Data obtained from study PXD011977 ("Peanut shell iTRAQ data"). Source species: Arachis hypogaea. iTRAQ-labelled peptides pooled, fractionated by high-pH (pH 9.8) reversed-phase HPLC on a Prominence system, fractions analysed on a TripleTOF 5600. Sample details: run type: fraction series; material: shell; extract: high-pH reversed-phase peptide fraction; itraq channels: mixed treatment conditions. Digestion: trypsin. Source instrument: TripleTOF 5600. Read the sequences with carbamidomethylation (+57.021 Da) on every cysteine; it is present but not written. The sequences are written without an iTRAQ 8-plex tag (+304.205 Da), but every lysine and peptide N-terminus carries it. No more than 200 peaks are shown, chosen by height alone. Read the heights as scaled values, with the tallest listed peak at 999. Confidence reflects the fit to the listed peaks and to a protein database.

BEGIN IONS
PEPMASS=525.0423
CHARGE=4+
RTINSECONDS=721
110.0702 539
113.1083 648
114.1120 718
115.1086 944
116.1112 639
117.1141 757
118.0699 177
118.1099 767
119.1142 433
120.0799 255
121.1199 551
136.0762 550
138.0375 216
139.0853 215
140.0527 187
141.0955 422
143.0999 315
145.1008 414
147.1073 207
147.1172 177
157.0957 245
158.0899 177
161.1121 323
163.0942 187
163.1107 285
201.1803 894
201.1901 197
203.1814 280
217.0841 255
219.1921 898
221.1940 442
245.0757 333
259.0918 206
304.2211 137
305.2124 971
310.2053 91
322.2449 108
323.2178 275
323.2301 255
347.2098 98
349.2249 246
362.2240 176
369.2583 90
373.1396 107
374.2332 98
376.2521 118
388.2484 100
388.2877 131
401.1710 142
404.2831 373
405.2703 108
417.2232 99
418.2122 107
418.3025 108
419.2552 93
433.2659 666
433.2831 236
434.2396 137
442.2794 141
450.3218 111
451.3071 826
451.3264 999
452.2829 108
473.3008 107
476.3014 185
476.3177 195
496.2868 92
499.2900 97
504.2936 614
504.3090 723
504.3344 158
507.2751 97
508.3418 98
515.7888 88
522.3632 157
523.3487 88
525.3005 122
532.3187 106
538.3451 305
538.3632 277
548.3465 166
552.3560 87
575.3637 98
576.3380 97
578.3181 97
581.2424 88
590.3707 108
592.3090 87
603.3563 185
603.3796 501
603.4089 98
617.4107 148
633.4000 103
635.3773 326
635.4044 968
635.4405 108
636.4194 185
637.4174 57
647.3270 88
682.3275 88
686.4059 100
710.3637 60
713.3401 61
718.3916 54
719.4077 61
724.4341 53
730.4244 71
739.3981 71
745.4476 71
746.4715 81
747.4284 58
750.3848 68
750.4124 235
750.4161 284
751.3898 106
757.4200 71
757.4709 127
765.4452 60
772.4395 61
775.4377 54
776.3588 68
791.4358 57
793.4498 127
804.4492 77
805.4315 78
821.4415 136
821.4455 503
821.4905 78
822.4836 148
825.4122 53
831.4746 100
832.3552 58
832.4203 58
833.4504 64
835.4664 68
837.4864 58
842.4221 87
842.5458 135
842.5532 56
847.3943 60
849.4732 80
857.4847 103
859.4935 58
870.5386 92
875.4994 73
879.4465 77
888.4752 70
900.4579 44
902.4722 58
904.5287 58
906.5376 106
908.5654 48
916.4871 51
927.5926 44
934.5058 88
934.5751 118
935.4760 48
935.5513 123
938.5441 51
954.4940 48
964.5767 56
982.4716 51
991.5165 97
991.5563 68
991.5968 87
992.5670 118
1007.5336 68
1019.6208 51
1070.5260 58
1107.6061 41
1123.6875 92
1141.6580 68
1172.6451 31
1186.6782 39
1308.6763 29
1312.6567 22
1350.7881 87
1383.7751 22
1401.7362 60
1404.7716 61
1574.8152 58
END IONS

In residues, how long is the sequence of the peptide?
14 residues long.

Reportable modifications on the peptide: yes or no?
Yes, report oxidation on M4.

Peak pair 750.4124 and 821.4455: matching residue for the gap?
The step is 71.0331; alanine (A) has residue mass 71.0371 and matches it.

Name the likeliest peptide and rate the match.
QAVM(+15.99)AIGVDEQPSK
ID confidence: 99%

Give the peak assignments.
113.1083 reporter ion | 114.1120 reporter ion | 115.1086 reporter ion | 116.1112 reporter ion | 117.1141 reporter ion | 118.1099 reporter ion | 119.1142 reporter ion | 121.1199 reporter ion | 305.2124 tag ion | 405.2703 a1+ | 433.2659 b1+ | 451.3264 y1+ | 476.3177 a2+ | 504.3090 b2+ | 538.3451 y2+ | 603.3796 b3+ | 635.4044 y3+ | 745.4476 y4-H2O+ | 750.4124 b4+ | 793.4498 a5+ | 821.4455 b5+ | 870.5386 b6-CH4SO+ | 991.5563 b7+ | 1007.5336 y6+ | 1141.6580 b9-CH4SO+

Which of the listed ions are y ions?
y1, y2, y3 and y6.

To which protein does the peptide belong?
D-3-phosphoglycerate dehydrogenase (Ahy_B09g099960, A0A444XV99), residues 566 to 579; the same sequence is also encoded elsewhere (other genes: 2).

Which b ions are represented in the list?
b1, b2, b3, b4, b5 and b7.